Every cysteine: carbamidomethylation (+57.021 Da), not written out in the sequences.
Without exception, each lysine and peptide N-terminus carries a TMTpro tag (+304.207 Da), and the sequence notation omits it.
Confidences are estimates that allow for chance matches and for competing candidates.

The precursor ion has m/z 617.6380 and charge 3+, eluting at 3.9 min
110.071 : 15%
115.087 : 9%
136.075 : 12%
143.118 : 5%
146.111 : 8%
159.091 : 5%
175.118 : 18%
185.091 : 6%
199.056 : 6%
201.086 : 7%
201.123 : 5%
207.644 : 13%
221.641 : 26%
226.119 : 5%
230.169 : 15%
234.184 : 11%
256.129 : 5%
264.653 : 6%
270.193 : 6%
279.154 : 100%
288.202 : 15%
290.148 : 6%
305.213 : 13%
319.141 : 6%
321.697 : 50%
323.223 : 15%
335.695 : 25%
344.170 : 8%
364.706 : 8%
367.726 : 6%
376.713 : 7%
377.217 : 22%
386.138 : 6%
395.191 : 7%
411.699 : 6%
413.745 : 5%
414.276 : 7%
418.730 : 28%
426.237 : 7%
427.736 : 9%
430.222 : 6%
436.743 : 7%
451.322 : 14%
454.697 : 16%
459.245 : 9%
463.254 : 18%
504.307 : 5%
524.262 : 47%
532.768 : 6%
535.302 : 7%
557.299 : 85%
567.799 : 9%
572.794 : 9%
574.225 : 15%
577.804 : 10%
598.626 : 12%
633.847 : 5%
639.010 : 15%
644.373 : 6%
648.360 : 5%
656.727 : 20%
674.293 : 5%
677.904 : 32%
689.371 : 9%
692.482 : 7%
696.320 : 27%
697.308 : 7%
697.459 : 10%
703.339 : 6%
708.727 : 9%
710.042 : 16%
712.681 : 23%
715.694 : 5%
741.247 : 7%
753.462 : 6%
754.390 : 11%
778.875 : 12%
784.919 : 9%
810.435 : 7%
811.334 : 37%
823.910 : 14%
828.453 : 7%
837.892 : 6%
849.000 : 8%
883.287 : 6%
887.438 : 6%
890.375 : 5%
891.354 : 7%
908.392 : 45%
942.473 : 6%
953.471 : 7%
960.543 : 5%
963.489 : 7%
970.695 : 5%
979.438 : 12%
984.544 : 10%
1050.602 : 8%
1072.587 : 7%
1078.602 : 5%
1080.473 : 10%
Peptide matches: {"HDITTAPDGDYWR": 0.99}
Modified residues: only the fixed ones | Chemical formula: C76[13C]7H120N20[15N]2O26 | Mass error: +0.1 ppm | Bonds covered: 10 of 12 | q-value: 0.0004 | Protein: Carboxypeptidase Z (CPZ, Q66K79) | Measured neutral mass: 1849.892 Da | Order not shown by the fragments: G9-D10, Y11-W12
Assignments: 110.07 (H immonium); 136.08 (Y immonium); 159.09 (W immonium); 175.12 (y1); 221.64 (b1 2+); 279.15 (b2 2+); 305.21 (tag ion); 335.70 (b3 2+); 344.17 (y2-NH3); 377.22 (b4-H2O 2+); 414.28 (a1); 427.74 (b5-H2O 2+); 436.74 (b5 2+); 454.70 (y7 2+); 463.25 (b6-H2O 2+); 524.26 (y3); 557.30 (b2); 696.32 (y5); 811.33 (y6); 890.38 (y7-H2O); 891.35 (y7-NH3); 908.39 (y7); 979.44 (y8); 1080.47 (y9)

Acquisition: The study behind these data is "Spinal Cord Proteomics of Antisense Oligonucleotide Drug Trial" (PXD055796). Biological source: Homo sapiens. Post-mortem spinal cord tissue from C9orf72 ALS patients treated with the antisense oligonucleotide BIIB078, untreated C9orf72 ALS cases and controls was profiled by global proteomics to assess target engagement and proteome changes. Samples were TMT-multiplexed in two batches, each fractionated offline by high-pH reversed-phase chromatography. Recorded for this sample: run type: fraction series; material: spinal cord tissue; extract: high-pH reversed-phase peptide fraction; fraction: 49. Protease for the digest: trypsin. The mass spectrometer used was Orbitrap Astral, with HCD as the fragmentation method.